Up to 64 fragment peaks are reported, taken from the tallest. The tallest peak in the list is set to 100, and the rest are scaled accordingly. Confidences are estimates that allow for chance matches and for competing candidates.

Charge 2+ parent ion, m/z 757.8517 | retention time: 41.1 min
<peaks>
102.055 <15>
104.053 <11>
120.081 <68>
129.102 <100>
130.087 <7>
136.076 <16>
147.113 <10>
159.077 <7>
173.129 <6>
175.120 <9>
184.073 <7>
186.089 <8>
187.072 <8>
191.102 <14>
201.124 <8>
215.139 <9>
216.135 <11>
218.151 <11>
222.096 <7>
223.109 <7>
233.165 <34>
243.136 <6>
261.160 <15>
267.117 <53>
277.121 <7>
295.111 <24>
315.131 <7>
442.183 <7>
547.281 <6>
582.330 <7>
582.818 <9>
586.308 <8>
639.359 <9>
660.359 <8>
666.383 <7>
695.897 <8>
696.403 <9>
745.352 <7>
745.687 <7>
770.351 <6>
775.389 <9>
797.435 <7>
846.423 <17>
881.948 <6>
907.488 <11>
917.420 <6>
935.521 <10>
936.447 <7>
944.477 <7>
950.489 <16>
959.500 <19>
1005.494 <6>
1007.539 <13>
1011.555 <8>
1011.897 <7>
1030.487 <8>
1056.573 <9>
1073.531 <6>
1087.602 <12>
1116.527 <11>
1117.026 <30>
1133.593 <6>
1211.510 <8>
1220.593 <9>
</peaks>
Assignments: 191.102: y2 | 666.383: y6 | 944.477: y8 | 1073.531: y9 | 1220.593: y10 | 295.111: b2 | 442.183: b3 | 1211.510: b9 | 267.117: a2 | 102.055: immonium E | 104.053: immonium M | 120.081: immonium F | 136.076: immonium Y
Ranking:
1. MYFEDYSKFLTA (strong)
Mods: none
Formula: C72H99N13O21S
Mass error: +5.9 ppm
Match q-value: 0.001
Protein match: Arginase (MMP1585, Q6LWW9)
Protein positions: 1-12
Species: Methanococcus maripaludis
Precursor neutral mass: 1513.689 Da
Termini: one end was not made by the enzyme
Order not shown by the fragments: M1-Y2, D5-Y6, S7-F9, T11-A12

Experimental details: The study covers Nitratidesulfovibrio vulgaris str. Hildenborough and Methanococcus maripaludis S2. Conditions of this sample: treatment: monoculture; material: whole cells; medium: CCMA medium, anaerobic, 37 °C; time: stationary phase. Digestion was done with trypsin. The measurements used Orbitrap Exploris 480 as the mass spectrometer and HCD for fragmentation.